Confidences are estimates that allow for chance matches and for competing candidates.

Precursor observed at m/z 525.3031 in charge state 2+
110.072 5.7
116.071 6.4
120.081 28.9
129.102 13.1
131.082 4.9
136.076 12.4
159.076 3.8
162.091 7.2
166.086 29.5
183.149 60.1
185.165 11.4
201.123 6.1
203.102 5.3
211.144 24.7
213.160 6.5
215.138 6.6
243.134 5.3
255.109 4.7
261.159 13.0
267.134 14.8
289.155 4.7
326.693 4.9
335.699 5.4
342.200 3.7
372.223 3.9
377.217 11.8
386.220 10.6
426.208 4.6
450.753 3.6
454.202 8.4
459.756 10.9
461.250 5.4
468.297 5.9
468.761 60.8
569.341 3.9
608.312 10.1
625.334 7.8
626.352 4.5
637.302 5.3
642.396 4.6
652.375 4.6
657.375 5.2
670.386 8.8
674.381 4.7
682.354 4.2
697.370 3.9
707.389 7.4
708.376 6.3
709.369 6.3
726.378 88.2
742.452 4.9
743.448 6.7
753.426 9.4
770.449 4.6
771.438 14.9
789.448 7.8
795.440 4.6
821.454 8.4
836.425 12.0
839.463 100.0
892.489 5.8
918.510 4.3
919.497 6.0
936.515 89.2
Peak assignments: 166.09 [y1 +F]; 267.13 [y2 +T]; 625.33 [y5 +RTT]; 726.38 [y6 +T]; 839.46 [y7 +L]; 936.52 [y8 +P]; 468.76 [y8^2]; 211.14 [b2 +IP]; 821.45 [y7-H2O]; 918.51 [y8-H2O]; 919.50 [y8-NH3]; 459.76 [y8-H2O^2]; 183.15 [a2]; 203.10 [int TT]; 215.14 [int LT]; 468.30 [int PLTR]; 569.34 [int PLTRT]; 670.39 [int PLTRTT]; 120.08 [F immonium]
ID: IPLTRTTTF
Estimated probability: 0.99
PTMs: none; Molecular formula: C48H80N12O14; Calculated mass: 1048.5917 Da; Error: -0.0 ppm; Cleavages seen: 6 of 8; Neutral mass: 1048.592 Da

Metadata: Experimental condition: run type: standard. Frag. method: HCD. No biological sample was used; the peptides were synthesised.